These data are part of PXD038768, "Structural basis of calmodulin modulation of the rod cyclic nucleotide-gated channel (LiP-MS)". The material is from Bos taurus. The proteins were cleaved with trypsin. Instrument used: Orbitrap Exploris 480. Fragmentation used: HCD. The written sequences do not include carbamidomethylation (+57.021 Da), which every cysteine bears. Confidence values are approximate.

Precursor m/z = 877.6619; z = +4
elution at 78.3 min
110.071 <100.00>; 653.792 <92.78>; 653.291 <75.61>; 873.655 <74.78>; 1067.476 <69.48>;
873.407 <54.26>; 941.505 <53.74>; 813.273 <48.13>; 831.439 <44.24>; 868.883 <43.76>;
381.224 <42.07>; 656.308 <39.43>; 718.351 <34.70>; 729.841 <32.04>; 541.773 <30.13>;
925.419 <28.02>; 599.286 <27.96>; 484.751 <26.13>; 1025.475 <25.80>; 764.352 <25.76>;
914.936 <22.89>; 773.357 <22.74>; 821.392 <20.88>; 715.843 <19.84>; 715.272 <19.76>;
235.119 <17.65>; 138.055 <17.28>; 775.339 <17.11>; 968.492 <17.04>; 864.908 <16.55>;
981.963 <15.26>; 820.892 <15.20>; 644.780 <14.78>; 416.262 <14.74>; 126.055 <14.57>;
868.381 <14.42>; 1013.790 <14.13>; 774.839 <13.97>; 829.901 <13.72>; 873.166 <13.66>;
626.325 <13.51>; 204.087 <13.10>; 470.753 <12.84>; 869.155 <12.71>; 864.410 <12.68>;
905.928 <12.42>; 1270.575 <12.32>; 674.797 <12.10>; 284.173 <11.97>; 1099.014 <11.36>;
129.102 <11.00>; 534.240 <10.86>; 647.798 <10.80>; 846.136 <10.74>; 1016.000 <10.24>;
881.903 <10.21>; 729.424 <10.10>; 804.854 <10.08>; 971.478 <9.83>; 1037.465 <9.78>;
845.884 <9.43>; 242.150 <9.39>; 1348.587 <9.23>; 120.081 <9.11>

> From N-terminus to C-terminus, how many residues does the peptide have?
It has 32 residues.

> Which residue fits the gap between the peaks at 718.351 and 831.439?
Gap: 113.088 | Match: leucine or isoleucine (L/I) | Residue mass: 113.084

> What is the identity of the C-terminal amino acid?
K (lysine).

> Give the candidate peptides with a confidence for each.
FRTPSELHNDNFSLSTIAEGSHPNDDSSAPHK, firm, 99%

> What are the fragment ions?
- Imm-H, 110.071
- y10, 1067.476
- b15 2+, 873.407
- b7, 831.439
- y3, 381.224
- b11 2+, 656.308
- b6, 718.351
- b12 2+, 729.841
- b9 2+, 541.773
- y18 2+, 925.419
- b10 2+, 599.286
- b8 2+, 484.751
- y20 2+, 1025.475
- b13-H2O 2+, 764.352
- b16-H2O 2+, 914.936
- b13 2+, 773.357
- b14-NH3 2+, 821.392
- internal HP, 235.119
- y15 2+ M+1, 775.339
- b8, 968.492
- b15-NH3 2+, 864.908
- y19 2+, 981.963
- b14-H2O 2+, 820.892
- y15 2+, 774.839
- b14 2+, 829.901
- y6, 626.325
- b15-H2O 2+, 864.410
- y24 2+, 1270.575
- y13 2+, 674.797
- y2, 284.173
- y21 2+, 1099.014
- y1-H2O, 129.102
- y10 2+, 534.240
- b11-NH3 2+, 647.798
- b18 2+, 1016.000
- y17 2+, 881.903
- b17-H2O 2+, 971.478
- y13, 1348.587
- Imm-F, 120.081